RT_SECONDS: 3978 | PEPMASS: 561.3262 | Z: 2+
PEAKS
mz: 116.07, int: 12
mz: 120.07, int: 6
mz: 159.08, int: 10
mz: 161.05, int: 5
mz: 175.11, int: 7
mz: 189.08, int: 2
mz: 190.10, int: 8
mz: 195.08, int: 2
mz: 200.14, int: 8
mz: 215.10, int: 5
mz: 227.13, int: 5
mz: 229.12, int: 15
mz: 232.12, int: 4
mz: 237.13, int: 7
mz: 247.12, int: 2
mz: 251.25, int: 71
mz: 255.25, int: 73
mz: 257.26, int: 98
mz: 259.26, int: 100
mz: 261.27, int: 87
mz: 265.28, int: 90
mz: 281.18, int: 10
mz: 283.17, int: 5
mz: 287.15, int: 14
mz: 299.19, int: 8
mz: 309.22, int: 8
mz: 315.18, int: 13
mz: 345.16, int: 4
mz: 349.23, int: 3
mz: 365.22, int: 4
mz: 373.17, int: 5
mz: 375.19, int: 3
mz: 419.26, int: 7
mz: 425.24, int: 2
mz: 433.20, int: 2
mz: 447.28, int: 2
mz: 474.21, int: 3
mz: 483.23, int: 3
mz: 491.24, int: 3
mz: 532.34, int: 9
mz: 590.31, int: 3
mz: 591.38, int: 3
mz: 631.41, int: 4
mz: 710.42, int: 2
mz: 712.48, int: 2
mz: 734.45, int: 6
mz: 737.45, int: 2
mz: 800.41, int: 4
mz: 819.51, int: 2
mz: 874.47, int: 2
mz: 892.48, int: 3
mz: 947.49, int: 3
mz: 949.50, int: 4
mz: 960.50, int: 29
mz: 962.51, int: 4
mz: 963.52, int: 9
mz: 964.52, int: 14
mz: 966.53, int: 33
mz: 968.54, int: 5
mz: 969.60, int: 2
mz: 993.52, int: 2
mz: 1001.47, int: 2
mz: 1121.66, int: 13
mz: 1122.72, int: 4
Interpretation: [+304.2071]-NIVC[+57.0215]VGR
Confidence: 0.90
PTMs: a TMTpro tag on the N-terminus and carbamidomethylation on C4 | Monoisotopic mass: 1120.6348 Da | Matched intensity: 3% | Bond coverage: 3 of 6 | Precursor neutral mass: 1120.638 Da
Annotated peaks: 491.24 y_4, 590.31 y_5, 419.26 b_1, 532.34 b_2, 631.41 b_3, 474.21 y_4-NH3

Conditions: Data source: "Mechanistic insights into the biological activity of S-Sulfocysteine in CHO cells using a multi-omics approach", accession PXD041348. Species sampled: Cricetulus griseus. Sample conditions: run type: fraction series; strain: CHO-K1 GS; material: cells; extract: tryptic peptides, high pH reversed-phase fraction; fraction: fraction 3. The peptides come from proteins digested with trypsin. Which instrument? timsTOF Pro.